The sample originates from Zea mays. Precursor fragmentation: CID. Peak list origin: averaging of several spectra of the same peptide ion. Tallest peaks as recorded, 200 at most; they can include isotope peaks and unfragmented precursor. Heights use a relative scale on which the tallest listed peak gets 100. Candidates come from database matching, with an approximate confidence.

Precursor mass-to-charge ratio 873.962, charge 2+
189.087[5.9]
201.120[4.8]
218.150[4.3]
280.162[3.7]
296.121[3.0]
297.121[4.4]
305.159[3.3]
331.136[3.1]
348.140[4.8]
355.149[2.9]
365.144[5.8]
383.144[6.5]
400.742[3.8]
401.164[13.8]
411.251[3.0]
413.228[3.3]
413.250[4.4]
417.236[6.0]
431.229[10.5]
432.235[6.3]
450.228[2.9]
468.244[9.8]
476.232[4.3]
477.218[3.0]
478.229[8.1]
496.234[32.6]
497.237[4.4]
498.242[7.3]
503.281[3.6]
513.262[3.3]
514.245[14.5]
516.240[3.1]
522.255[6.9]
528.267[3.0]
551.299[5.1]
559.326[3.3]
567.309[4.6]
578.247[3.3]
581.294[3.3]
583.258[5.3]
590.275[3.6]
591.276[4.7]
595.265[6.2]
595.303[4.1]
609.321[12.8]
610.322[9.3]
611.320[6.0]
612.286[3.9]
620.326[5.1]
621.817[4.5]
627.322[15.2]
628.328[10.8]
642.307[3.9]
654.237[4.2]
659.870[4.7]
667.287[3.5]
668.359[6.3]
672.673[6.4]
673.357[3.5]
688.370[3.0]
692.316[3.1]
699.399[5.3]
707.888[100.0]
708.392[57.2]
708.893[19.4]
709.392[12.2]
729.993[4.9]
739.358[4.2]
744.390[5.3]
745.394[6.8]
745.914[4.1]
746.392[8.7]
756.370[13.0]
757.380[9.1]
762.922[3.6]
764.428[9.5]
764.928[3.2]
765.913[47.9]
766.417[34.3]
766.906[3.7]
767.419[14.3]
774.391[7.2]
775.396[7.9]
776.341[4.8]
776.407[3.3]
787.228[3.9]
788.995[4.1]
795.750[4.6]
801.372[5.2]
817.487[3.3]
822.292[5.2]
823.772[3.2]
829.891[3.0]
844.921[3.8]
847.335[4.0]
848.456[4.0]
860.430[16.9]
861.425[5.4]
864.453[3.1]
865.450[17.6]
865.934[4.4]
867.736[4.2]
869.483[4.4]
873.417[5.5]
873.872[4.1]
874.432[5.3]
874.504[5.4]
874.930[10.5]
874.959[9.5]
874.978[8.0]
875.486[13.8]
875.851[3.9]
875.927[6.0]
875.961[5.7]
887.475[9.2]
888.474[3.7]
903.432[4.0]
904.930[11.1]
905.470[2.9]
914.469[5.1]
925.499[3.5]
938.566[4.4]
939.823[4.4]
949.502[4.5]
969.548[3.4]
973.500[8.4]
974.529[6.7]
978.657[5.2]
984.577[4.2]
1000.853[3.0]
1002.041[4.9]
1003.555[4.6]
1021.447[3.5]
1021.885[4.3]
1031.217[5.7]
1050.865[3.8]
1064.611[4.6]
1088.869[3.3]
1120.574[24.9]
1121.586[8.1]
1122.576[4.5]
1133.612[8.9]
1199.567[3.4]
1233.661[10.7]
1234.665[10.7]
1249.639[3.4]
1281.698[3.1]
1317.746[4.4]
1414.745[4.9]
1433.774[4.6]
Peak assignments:
- y2 +AK, 218.15
- y5 +DAV, 503.28
- y7 +EI, 745.39
- y8 +D, 860.43
- y9 +I, 973.50
- y10 +F, 1120.57
- y11 +I, 1233.66
- y13 +SI, 1433.77
- y14²⁺ +P, 765.91
- b4, 401.16
- b5 +I, 514.25
- b6 +I, 627.32
- b7 +F, 774.39
- b8 +I, 887.48
- y2-NH3, 201.12
- b3-H2O, 296.12
- b4-H2O, 383.14
- b5-H2O, 496.23
- b6-H2O, 609.32
- b7-H2O, 756.37
- b8-H2O, 869.48
- a2, 189.09
- a7, 746.39
- prec-NH3²⁺, 865.45
- int PSII, 411.25
- b5-H2O iso1, 497.24
- b6-H2O iso1, 610.32
- b6-H2O iso2, 611.32
- b6 iso1, 628.33
- b7-H2O iso1, 757.38
- y14²⁺ iso1, 766.42
- y8 iso1, 861.43
- b8 iso1, 888.47
- y10 iso1, 1121.59
- y10 iso2, 1122.58
- y11 iso1, 1234.67
Interpretation: ESPSIIFIDEIDAVAK
Assignment confidence: confident, 99%
Mods: none
Explained intensity: 36%
Order not fixed by the main ion series: E1-S2, E10-I11, D12-V14, A15-K16